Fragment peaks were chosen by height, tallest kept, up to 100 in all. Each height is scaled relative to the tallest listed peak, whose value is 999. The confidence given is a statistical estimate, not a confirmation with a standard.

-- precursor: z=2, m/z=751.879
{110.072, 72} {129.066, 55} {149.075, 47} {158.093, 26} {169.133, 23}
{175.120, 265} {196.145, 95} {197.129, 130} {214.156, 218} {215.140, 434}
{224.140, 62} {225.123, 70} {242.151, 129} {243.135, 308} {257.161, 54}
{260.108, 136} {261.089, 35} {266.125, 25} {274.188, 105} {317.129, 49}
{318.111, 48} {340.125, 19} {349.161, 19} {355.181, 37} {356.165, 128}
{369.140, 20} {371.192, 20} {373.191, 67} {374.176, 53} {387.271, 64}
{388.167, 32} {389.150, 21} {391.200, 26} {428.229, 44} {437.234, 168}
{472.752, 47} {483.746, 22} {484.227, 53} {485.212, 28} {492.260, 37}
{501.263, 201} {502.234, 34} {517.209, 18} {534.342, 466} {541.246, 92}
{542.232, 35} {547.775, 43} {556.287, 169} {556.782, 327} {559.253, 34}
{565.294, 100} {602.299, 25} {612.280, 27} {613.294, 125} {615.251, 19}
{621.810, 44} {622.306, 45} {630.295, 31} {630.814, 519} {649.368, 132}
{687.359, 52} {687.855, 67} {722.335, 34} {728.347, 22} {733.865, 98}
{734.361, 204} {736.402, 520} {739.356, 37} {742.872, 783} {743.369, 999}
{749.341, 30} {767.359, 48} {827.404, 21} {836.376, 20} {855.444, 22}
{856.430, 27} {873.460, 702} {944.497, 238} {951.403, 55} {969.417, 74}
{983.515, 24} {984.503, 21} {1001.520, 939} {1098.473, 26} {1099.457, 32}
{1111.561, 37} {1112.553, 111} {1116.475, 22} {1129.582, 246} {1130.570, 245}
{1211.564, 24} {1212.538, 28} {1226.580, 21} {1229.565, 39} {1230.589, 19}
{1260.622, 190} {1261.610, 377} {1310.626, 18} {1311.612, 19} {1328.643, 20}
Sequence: Q(deam)IMQGAHSDFIVR
Est. probability: 0.98
Modifications: deamidation on Q1; Elemental formula: C65H103N19O20S; Theoretical neutral mass: 1501.7347 Da; Share of listed intensity explained: 82%; Measured neutral mass: 1501.743 Da; Stretches of unproven order: none
Peaks accounted for:
ion	m/z
precursor-NH3²⁺	743.369
y9	1001.520
precursor-H2O²⁺	742.872
y7	873.460
y6	736.402
y11²⁺	630.814
y4	534.342
a2	215.140
y10-NH3²⁺	556.782
b2	243.135
y1	175.120
y10	1129.582
y8	944.497
y9²⁺	501.263
y11	1260.622
y10-H2O²⁺	556.287
y7²⁺	437.234
int MQ	260.108
y5	649.368
b3-H2O	356.165
y10-NH3	1112.553
y2	274.188
y10²⁺	565.294
b5-H2O	541.246
b9	969.417
H immonium	110.072
b2-H2O	225.123
int IMQ	373.191
y12²⁺+i	687.855
y3	387.271
int GA	129.066
b9-H2O	951.403
y2-NH3	257.161
b4-H2O	484.227
b3	374.176
y12²⁺	687.359
int MQG	317.129
b7	767.359
y8²⁺	472.752
y11-NH3²⁺	622.306
y7-H2O²⁺	428.229
y11-H2O²⁺	621.810
b11	1229.565
a7	739.356
y10-H2O	1111.561
y9-H2O²⁺	492.260
b5-NH3	542.232
b5	559.253
b4	502.234
b10-NH3	1099.457
int MQGA	388.167
b6	630.295
b7-H2O	749.341
b11-NH3	1212.538
b9²⁺	485.212
y7-NH3	856.430
b6-H2O	612.280
b10-H2O	1098.473
y1-NH3	158.093
a6	602.299
int GAH	266.125
b11-H2O	1211.564
y9-H2O	983.515
b10	1116.475
y7-H2O	855.444
y9-NH3	984.503
b8-H2O	836.376
b12	1328.643
int HSD	340.125
b12-NH3	1311.612
b12-H2O	1310.626

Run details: Material from Homo sapiens was analysed. The proteins had been digested by trypsin. For these spectra the fragmentation method was HCD.